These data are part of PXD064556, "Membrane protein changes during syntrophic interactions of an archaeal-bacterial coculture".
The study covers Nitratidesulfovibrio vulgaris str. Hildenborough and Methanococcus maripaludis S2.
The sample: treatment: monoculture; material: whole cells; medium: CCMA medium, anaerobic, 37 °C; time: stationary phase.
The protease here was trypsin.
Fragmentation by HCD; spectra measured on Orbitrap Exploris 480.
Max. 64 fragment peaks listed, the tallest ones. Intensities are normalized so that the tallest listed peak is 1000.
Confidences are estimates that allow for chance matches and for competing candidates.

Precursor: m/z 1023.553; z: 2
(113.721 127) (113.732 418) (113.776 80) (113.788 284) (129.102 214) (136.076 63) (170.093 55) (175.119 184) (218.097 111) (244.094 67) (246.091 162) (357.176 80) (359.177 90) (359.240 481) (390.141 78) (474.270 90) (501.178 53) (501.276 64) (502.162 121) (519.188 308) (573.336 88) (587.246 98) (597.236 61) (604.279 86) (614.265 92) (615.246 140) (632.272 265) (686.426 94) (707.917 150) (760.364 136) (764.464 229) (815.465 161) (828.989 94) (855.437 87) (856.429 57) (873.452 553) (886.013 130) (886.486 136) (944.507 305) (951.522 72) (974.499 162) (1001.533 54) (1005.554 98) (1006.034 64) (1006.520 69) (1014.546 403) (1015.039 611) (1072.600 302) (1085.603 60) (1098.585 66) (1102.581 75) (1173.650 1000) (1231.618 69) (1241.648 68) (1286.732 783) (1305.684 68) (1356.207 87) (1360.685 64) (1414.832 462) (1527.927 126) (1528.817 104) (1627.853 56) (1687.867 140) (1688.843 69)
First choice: SGMNELKITKEEIVDALR
Confidence: very high, 99%
Modified residues: none
Elemental formula: C87H152N24O30S
Monoisotopic mass: 2045.0827 Da
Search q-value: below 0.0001
Protein match: Carboxymuconolactone decarboxylase-like domain-containing protein (MMP1156, Q6LY37)
Neutral mass: 2045.091 Da
Residues the ladder does not order: S1-G2, A16-L17
Fragment assignments:
(113.721 127)(unknown) (113.732 418)(unknown) (113.776 80)(unknown) (113.788 284)(unknown) (129.102 214)(unknown) (136.076 63)(unknown) (170.093 55)(unknown) (175.119 184)(y1) (218.097 111)(unknown) (244.094 67)(int NE) (246.091 162)(unknown) (357.176 80)(int NEL) (359.177 90)(unknown) (359.240 481)(y3) (390.141 78)(b4) (474.270 90)(y4) (501.178 53)(b5-H2O) (501.276 64)(unknown) (502.162 121)(b5-NH3) (519.188 308)(b5) (573.336 88)(y5) (587.246 98)(unknown) (597.236 61)(unknown) (604.279 86)(a6) (614.265 92)(b6-H2O) (615.246 140)(b6-NH3) (632.272 265)(b6) (686.426 94)(y6) (707.917 150)(y12++) (760.364 136)(b7) (764.464 229)(y13++) (815.465 161)(y7) (828.989 94)(y14++) (855.437 87)(b8-H2O) (856.429 57)(b8-NH3) (873.452 553)(b8) (886.013 130)(y15++) (886.486 136)(unknown) (944.507 305)(y8) (951.522 72)(y16++) (974.499 162)(b9) (1001.533 54)(unknown) (1005.554 98)(unknown) (1006.034 64)(unknown) (1006.520 69)(unknown) (1014.546 403)(precursor-H2O++) (1015.039 611)(precursor-NH3++) (1072.600 302)(y9) (1085.603 60)(unknown) (1098.585 66)(unknown) (1102.581 75)(b10) (1173.650 1000)(y10) (1231.618 69)(unknown) (1241.648 68)(unknown) (1286.732 783)(y11) (1305.684 68)(unknown) (1356.207 87)(unknown) (1360.685 64)(b12) (1414.832 462)(y12) (1527.927 126)(y13) (1528.817 104)(unknown) (1627.853 56)(unknown) (1687.867 140)(b15) (1688.843 69)(unknown)
Apparently also in the isolation window: NMITGASQADAAVLVVNVDDAKSGIQPQTR [z=3] - b2 246.091, b3 359.177, y4 501.276, y10 1085.603, y15 1627.853